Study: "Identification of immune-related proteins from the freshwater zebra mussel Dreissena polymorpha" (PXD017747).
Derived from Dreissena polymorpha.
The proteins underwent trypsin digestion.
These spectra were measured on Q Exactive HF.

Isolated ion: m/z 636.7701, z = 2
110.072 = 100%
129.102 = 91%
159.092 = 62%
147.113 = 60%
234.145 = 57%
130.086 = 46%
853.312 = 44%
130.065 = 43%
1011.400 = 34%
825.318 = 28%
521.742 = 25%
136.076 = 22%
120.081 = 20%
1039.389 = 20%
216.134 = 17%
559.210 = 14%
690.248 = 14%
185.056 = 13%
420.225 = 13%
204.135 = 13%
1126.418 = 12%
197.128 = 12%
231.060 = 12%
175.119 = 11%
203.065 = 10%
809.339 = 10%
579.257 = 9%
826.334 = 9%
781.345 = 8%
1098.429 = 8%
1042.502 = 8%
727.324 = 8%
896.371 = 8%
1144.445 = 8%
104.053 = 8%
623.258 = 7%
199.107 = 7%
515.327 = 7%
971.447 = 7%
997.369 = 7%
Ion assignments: y1 +K 147.113, y2 +S 234.145, y3 +W 420.225, y8++ 521.742, y9++ +D 579.257, b2 +DD 231.060, b5 +GDR 559.210, b6 +M 690.248, b7 +Y 853.312, b8 +W 1039.389, b9 +S 1126.418, y1-H2O 129.102, y1-NH3 130.086, y2-H2O 216.134, a2 203.065, a7 825.318, a8 1011.400, a9 1098.429, immonium M 104.053, immonium Y 136.076, immonium W 159.092
Proposed sequence: DDGDRMYWSK
How sure: 99%
Theoretical neutral mass: 1271.5241 Da | Error: +1.2 ppm | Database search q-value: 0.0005 | Protein match: NTR domain-containing protein (DPMN_172131, A0A9D4E2J1) | Taxon: Dreissena polymorpha | Stretches of unproven order: G3-R5